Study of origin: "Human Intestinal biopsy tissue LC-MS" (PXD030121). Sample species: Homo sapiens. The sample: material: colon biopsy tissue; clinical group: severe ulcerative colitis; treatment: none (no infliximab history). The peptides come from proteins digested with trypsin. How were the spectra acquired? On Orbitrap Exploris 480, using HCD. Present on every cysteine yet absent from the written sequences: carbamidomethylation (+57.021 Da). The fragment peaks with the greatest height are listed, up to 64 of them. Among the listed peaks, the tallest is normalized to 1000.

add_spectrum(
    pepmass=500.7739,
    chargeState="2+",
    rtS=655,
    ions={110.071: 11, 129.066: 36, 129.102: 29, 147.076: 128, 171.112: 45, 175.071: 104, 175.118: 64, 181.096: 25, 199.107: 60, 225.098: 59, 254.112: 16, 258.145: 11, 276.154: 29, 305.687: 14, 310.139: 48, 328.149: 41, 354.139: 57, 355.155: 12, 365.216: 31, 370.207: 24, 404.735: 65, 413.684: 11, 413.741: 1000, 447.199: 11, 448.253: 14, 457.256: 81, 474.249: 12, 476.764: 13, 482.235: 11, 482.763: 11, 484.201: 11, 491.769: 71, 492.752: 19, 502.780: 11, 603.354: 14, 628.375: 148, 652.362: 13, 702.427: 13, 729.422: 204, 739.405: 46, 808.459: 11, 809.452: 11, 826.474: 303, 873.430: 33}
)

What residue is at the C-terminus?
Arginine (R)

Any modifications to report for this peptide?
No modification to report.

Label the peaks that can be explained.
{"a2": 147.076, "internal-PT-CO": 171.112, "b2": 175.071, "y1": 175.118, "internal-PT-H2O": 181.096, "internal-PT": 199.107, "b3-H2O": 254.112, "y5-H2O++": 305.687, "internal-PTE-H2O": 310.139, "internal-PTE": 328.149, "y6++": 365.216, "y7-H2O++": 404.735, "y7++": 413.741, "y8-H2O++": 448.253, "y8++": 457.256, "b5-H2O": 484.201, "precursor-H2O++": 491.769, "y5": 628.375, "internal-PTEPVK": 652.362, "y6": 729.422, "y7-H2O": 808.459, "y7-NH3": 809.452, "y7": 826.474}

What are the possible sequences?
SSPTEPVKR (firm)

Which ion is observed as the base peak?
At m/z 413.741 the ion is y7++, which denotes the last 7 residues (PTEPVKR), charge 2+.

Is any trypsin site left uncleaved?
1, namely after K8.

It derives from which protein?
Proteasome subunit beta type-10 (PSMB10, P40306), residues 229 to 237.